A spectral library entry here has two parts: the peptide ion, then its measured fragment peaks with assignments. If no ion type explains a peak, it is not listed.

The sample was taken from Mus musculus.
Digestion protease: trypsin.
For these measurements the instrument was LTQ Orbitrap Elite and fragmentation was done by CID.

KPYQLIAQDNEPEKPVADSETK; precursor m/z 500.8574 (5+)
    226.156 = 55 [b2]
    248.161 = 22 [y2]
    259.143 = 20 [b4++]
    290.139 = 32 [y5++]
    315.685 = 90 [b5++]
    363.714 = 19 [b6-NH3++]
    372.227 = 514 [b6++]
    400.876 = 321 [y11+++]
    407.746 = 85 [b7++]
    428.218 = 18 [internal IAQD]
    464.236 = 72 [y4]
    517.278 = 102 [b4]
    562.934 = 111 [y15+++]
    577.801 = 20 [b10-NH3++]
    579.262 = 97 [y5]
    586.312 = 162 [b10++]
    586.613 = 742 [y16+++]
    591.804 = 149 [y11-H2O++]
    600.810 = 999 [y11++]
    615.352 = 51 [internal PYQLI]
    617.662 = 33 [b16+++]
    617.996 = 63 [b16+++ M+1]
    624.309 = 120 [y17+++]
    624.642 = 153 [y17+++ M+1]
    630.363 = 287 [b5]
    641.342 = 41 [b17+++]
    642.325 = 30 [b11-NH3++]
    650.306 = 25 [y6]
    650.832 = 201 [b11++]
    656.331 = 35 [y12-H2O++]
    662.002 = 57 [y18+++]
    665.334 = 27 [y12++]
    679.680 = 19 [b18+++]
    680.021 = 28 [b18+++ M+1]
    743.447 = 50 [b6]
ID confidence: confident